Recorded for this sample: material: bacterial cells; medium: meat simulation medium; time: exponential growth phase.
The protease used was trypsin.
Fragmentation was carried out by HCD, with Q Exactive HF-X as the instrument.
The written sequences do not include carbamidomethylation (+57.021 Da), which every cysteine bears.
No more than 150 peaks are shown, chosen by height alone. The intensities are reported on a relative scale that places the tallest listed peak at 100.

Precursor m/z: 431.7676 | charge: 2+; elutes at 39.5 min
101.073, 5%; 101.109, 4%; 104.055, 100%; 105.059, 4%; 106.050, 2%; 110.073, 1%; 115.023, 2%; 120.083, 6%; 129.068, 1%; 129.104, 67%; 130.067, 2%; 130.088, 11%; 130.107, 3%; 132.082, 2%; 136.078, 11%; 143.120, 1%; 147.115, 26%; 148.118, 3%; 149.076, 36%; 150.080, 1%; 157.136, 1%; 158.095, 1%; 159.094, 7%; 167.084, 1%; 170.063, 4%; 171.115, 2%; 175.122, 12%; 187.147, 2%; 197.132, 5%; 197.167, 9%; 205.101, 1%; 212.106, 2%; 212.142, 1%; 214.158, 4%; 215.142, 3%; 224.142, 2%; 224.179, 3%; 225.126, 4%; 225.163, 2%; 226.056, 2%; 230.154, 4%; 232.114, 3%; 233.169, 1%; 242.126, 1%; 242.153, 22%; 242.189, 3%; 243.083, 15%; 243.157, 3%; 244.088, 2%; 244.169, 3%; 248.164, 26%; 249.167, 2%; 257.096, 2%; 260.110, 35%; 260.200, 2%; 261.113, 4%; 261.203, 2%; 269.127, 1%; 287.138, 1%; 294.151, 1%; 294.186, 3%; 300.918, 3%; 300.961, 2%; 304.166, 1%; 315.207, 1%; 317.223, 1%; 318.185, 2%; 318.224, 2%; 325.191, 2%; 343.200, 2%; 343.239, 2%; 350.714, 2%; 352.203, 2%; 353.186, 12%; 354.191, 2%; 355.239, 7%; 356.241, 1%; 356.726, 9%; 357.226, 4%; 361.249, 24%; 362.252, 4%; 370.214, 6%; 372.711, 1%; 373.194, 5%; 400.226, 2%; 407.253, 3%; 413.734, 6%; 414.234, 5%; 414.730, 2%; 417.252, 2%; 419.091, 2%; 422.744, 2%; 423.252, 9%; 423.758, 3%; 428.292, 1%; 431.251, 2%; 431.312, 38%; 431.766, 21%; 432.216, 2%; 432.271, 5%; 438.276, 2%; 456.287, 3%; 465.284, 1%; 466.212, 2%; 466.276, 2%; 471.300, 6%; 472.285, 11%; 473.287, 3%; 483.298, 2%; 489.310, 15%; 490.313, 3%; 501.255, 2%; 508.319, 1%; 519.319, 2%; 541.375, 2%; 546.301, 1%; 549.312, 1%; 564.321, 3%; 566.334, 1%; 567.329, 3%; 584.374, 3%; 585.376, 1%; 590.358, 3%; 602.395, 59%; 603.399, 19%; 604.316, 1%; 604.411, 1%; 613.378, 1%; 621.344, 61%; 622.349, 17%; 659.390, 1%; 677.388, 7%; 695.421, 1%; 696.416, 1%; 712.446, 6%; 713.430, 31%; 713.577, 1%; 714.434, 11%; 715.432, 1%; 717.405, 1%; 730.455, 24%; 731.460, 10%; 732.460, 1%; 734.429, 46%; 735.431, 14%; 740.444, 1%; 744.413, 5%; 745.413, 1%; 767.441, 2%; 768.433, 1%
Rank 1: KLGFLER
Probability correct: 0.99
Calculated monoisotopic mass: 861.5072 Da
Error: +15.5 ppm
Share of listed intensity explained: 20%
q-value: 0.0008
From protein: Tagatose 1,6-diphosphate aldolase (lacD, A0AAW9JLI2)
Residues: 146-152
Taxon: Carnobacterium maltaromaticum
Precursor neutral mass: 861.521 Da
Residues whose order the peaks leave open: none
Matched peaks:
mz,ion
175.122,y1
304.166,y2
417.252,y3
564.321,y4
621.344,y5
734.429,y6
242.189,b2
158.095,y1-NH3
287.138,y2-NH3
400.226,y3-NH3
604.316,y5-NH3
717.405,y6-NH3
224.179,b2-H2O
225.163,b2-NH3
101.109,a1
423.252,prec-NH3 2+
431.766,prec 2+
120.083,imm(F)
432.271,prec 2+ isotope
622.349,y5 isotope
735.431,y6 isotope